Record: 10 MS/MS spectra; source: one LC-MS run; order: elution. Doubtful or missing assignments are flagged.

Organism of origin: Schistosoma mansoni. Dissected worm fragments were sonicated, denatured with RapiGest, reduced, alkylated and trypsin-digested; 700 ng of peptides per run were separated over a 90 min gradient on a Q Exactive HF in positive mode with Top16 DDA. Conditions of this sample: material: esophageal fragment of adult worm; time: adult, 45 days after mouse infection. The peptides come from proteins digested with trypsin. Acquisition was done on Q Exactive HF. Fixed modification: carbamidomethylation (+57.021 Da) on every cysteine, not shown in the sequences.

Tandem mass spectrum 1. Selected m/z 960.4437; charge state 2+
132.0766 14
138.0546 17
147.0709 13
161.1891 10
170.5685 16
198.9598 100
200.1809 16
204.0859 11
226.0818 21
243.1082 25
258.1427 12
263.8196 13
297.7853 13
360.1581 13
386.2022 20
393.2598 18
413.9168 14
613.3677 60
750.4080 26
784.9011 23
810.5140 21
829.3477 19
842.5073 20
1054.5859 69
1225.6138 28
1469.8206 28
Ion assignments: 613.37 y5 | 842.51 y7 | 1054.59 y9 | 243.11 b2 | 258.14 y2-NH3 | 386.20 y3-NH3 | 226.08 b2-NH3
Candidate: NQMM[Oxidation]DTEPDKTPLQQK
Match confidence: about even
Competing matches: NQM[Oxidation]MDTEPDKTPLQQK (less likely)
These differ only in where the modification sits.
Observed mass: 1918.873 Da

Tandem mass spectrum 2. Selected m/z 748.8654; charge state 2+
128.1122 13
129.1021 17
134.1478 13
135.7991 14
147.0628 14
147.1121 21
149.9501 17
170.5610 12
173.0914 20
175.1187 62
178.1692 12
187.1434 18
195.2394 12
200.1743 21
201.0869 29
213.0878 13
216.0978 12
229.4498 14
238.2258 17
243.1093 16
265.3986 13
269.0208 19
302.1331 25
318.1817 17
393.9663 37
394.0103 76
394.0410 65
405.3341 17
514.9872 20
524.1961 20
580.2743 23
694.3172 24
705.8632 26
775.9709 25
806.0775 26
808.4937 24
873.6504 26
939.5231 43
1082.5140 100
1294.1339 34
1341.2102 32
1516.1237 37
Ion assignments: 147.11 y1 | 580.27 y5 | 694.32 y6 | 1082.51 y10 | 201.09 b2 | 302.13 b3 | 129.10 y1-H2O | 173.09 a2
Candidate: AETISSTLNTACTK
Match confidence: highly likely
Observed mass: 1495.716 Da

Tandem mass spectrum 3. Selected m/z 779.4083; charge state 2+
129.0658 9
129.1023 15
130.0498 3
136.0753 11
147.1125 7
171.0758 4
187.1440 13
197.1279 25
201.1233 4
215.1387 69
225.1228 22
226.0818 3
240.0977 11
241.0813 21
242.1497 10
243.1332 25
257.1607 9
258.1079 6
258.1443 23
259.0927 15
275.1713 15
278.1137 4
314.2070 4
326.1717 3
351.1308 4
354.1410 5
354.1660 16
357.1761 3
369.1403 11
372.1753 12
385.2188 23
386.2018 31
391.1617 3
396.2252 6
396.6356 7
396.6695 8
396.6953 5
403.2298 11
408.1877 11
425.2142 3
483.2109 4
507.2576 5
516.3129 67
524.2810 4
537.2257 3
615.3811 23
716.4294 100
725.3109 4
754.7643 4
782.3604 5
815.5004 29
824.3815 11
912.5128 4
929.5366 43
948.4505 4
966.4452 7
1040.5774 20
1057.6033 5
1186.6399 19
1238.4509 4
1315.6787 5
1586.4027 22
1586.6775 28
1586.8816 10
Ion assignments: 147.11 y1 | 275.17 y2 | 403.23 y3 | 516.31 y4 | 615.38 y5 | 716.43 y6 | 815.50 y7 | 929.54 y8 | 1057.60 y9 | 1186.64 y10 | 1315.68 y11 | 243.13 b2 | 372.18 b3 | 129.10 y1-H2O | 257.16 y2-H2O | 258.14 y2-NH3 | 385.22 y3-H2O | 386.20 y3-NH3 | 912.51 y8-NH3 | 1040.58 y9-NH3 | 225.12 b2-H2O | 354.17 b3-H2O | 483.21 b4-H2O | 725.31 b6-H2O | 824.38 b7-H2O | 215.14 a2 | 201.12 internal VT | 240.10 internal EQ-H2O | 241.08 internal EE-H2O | 242.15 internal LQ | 258.11 internal EQ | 259.09 internal EE | 314.21 internal TVL
Candidate: ELEEQNVTVLQQK
Match confidence: almost certain
Observed mass: 1556.802 Da

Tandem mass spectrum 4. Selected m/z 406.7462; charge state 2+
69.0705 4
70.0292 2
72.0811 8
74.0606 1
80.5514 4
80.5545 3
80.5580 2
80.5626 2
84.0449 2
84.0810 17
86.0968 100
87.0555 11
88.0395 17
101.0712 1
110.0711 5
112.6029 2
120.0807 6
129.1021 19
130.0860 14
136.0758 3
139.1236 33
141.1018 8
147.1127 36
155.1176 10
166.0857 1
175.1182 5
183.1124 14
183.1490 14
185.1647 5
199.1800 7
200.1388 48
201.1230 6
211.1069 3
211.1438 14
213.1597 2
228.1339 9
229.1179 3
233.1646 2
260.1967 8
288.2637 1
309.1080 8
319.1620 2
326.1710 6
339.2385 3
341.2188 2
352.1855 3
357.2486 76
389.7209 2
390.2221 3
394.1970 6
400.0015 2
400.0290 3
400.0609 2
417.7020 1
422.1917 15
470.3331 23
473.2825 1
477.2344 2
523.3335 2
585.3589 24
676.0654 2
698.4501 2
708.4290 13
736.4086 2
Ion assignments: 147.11 y1 | 260.20 y2 | 357.25 y3 | 470.33 y4 | 585.36 y5 | 698.45 y6 | 228.13 b2 | 129.10 y1-H2O | 130.09 y1-NH3 | 339.24 y3-H2O | 211.11 b2-NH3 | 87.06 a1 | 200.14 a2 | 183.15 internal IP-CO | 201.12 internal LD-CO | 211.14 internal IP | 229.12 internal LD | 326.17 internal DIP | 84.08 imm K-NH3 | 86.10 imm L/I | 88.04 imm D
Candidate: NLDIPIK
Match confidence: almost certain
Observed mass: 811.478 Da

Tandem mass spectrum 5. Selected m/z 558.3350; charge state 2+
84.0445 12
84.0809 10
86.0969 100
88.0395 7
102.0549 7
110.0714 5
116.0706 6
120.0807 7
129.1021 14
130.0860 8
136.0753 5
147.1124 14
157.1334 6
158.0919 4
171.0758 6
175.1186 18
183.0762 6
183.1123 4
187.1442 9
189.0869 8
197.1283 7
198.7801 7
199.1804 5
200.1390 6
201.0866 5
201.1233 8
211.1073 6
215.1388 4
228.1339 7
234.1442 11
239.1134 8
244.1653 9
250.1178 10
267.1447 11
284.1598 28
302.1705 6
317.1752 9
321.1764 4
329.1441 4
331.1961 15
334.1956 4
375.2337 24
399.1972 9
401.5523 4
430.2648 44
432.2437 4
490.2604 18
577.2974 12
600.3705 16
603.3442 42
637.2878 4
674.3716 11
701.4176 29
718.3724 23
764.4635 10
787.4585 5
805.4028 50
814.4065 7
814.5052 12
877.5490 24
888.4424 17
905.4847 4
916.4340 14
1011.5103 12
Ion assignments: 147.11 y1 | 234.14 y2 | 430.26 y4 | 600.37 y6 | 701.42 y7 | 814.51 y8 | 189.09 b2 | 302.17 b3 | 129.10 y1-H2O | 130.09 y1-NH3 | 171.08 b2-H2O | 284.16 b3-H2O | 84.08 imm K-NH3 | 86.10 imm L/I
Candidate: STLLTGLPVSK
Match confidence: almost certain
Observed mass: 1114.655 Da

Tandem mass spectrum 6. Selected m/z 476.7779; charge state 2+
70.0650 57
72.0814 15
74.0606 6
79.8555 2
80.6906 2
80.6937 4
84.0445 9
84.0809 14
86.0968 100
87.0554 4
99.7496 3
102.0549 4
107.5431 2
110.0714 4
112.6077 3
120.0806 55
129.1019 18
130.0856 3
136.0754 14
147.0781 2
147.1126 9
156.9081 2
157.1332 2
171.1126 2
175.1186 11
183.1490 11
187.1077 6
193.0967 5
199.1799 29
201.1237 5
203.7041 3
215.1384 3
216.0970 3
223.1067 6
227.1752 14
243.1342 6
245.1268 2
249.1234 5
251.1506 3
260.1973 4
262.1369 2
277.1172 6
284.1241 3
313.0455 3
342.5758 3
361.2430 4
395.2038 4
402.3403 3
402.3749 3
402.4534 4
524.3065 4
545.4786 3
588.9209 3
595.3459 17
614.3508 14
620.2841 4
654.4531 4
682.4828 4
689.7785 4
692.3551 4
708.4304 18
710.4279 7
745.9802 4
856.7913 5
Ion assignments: 147.11 y1 | 260.20 y2 | 361.24 y3 | 524.31 y4 | 595.35 y5 | 708.43 y6 | 245.13 b2 | 129.10 y1-H2O | 130.09 y1-NH3 | 215.14 internal TL | 70.07 imm P | 74.06 imm T | 84.08 imm K-NH3 | 86.10 imm L/I | 120.08 imm F | 136.08 imm Y
Candidate: FPLAYTLK
Match confidence: almost certain
Observed mass: 951.541 Da

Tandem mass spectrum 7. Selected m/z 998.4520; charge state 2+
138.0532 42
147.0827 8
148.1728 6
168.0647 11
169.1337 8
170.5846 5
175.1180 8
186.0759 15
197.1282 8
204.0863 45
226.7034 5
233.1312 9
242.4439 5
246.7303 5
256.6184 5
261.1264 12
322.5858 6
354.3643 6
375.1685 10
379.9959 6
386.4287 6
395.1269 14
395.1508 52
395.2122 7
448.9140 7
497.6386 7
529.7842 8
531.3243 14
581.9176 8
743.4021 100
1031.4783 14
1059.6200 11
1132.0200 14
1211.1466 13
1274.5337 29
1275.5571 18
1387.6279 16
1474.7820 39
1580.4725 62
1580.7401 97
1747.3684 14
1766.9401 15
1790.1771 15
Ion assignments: 175.12 y1 | 531.32 y5 | 743.40 y7 | 1274.53 y12 | 1387.63 y13 | 261.13 b2 | 375.17 b3 | 197.13 b2-CH4SO | 233.13 a2
Candidate: M[Oxidation]LNSFLDEGDDPDTALAR
Match confidence: highly likely
Observed mass: 1994.889 Da

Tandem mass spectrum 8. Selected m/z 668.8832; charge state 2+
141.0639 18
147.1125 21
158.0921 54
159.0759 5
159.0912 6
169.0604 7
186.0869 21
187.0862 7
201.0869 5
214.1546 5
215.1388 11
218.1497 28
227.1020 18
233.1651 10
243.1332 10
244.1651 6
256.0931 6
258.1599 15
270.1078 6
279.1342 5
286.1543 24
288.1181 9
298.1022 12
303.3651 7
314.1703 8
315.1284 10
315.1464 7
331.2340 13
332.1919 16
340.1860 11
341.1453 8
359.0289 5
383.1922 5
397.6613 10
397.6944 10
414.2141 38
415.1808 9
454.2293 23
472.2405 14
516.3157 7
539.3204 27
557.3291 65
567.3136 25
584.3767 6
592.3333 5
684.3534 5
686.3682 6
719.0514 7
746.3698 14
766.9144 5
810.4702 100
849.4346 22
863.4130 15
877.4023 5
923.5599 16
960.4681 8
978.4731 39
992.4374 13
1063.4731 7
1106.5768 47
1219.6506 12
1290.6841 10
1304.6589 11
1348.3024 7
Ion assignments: 147.11 y1 | 244.17 y2 | 584.38 y6 | 810.47 y8 | 923.56 y9 | 286.15 b2 | 414.21 b3 | 258.16 a2 | 340.19 internal IPE | 341.15 internal PEGG | 454.23 internal PEGGL | 567.31 internal PEGGLL | 159.09 imm W
Candidate: VWQIPEGGLLPK
Match confidence: almost certain
Observed mass: 1335.752 Da
Probably co-isolated: NAESAIEALKEYEPEIAK (3+, m/z 669.01): 186.09 b2 | 218.15 y2 | 315.13 b3 | 331.23 y3 | 557.33 y5 | 686.37 y6 | 849.43 y7 | 978.47 y8 | 1106.58 y9 | 1219.65 y10 | 1290.68 y11

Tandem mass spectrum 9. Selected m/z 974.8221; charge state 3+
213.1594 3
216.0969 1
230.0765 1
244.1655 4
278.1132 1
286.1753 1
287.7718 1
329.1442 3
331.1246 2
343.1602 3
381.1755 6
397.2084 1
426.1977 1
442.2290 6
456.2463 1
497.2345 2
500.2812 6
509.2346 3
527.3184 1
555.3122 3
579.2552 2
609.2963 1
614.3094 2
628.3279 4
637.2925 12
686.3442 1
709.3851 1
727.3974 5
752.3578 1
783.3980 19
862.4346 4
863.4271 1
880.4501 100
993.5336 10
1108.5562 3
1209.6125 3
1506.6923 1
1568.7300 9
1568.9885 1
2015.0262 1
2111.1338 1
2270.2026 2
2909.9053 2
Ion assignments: 244.17 y2 | 500.28 y4 | 686.34 y6 | 783.40 y7 | 880.45 y8 | 993.53 y9 | 1108.56 y10 | 1209.61 y11 | 213.16 b2 | 442.23 b4 | 555.31 b5 | 727.40 b7 | 862.43 y8-H2O | 863.43 y8-NH3 | 709.39 b7-H2O | 527.32 a5 | 216.10 internal NT | 230.08 internal ND | 278.11 internal YN | 286.18 internal ITA | 329.14 internal VND | 331.12 internal NTD | 343.16 internal NDI | 381.18 internal PPAD | 509.23 internal PPADQ | 637.29 internal PPADQQ
Candidate: LVNDITAIGTAYGFYNTDLPPADQQPK
Match confidence: highly likely
Observed mass: 2921.444 Da

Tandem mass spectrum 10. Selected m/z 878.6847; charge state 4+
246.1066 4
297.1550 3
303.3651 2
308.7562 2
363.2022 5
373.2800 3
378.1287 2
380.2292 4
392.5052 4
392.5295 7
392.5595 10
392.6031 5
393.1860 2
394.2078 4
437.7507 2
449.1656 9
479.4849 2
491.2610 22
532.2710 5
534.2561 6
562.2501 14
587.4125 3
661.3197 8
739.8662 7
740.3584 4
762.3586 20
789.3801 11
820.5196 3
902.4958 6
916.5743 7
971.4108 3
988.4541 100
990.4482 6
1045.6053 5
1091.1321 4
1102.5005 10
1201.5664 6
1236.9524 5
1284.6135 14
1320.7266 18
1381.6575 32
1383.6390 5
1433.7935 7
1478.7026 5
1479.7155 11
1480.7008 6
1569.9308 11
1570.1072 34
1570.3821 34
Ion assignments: 532.27 y4 | 762.36 y6 | 988.45 y8 | 1284.61 y11 | 1381.66 y12 | 1478.70 y13 | 739.87 y13++ | 449.17 b4 | 562.25 b5 | 661.32 b6 | 789.38 b7 | 534.26 a5 | 297.16 internal PAQ | 363.20 internal APPP | 378.13 internal FDD | 394.21 internal PPAQ | 491.26 internal PPPAQ
Candidate: AFDDIVQPIISSLYQQSGAPPPAQPETERDEL
Match confidence: highly likely
Observed mass: 3510.710 Da
Probably co-isolated: SGTINGEDASGLVISSTESLETLLIK (3+, m/z 878.79): 246.11 b3 | 373.28 y3 | 587.41 y5 | 916.57 y8 | 1045.61 y9 | 1102.50 b12 | 1201.57 b13 | 1320.73 y12